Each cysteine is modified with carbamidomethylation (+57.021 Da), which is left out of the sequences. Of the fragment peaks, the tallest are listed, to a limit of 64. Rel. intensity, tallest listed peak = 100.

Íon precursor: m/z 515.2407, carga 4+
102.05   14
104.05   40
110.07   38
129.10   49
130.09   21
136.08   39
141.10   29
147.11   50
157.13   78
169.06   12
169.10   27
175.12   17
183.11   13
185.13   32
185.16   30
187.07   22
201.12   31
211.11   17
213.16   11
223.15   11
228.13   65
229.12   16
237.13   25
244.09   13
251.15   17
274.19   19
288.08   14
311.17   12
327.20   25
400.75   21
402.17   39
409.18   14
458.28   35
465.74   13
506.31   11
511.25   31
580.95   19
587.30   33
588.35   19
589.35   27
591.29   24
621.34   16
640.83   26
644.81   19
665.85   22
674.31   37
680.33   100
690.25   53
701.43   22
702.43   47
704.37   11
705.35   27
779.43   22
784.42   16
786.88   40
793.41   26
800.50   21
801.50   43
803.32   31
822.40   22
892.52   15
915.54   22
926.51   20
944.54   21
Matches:
* EGMPAYEVSNHARPGAESR (0.90)
Theoretical neutral mass: 2056.9385 Da | Intensity explained: 19% | Precursor neutral mass: 2056.934 Da
Ions assigned: 175.12 -> y1; 591.29 -> y11(2+); 640.83 -> y12(2+); 705.35 -> y13(2+); 786.88 -> y14(2+); 822.40 -> y15(2+); 580.95 -> y16(3+); 187.07 -> b2; 169.06 -> b2-H2O; 102.05 -> a1; 104.05 -> immonium M; 110.07 -> immonium H; 136.08 -> immonium Y

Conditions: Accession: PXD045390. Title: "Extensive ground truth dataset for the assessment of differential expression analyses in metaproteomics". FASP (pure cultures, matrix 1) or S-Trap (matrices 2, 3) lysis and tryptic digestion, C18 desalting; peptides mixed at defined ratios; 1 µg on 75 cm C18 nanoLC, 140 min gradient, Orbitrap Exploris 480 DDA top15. Peptides were generated by digestion with trypsin. Precursors were fragmented using HCD; instrument: Orbitrap Exploris 480.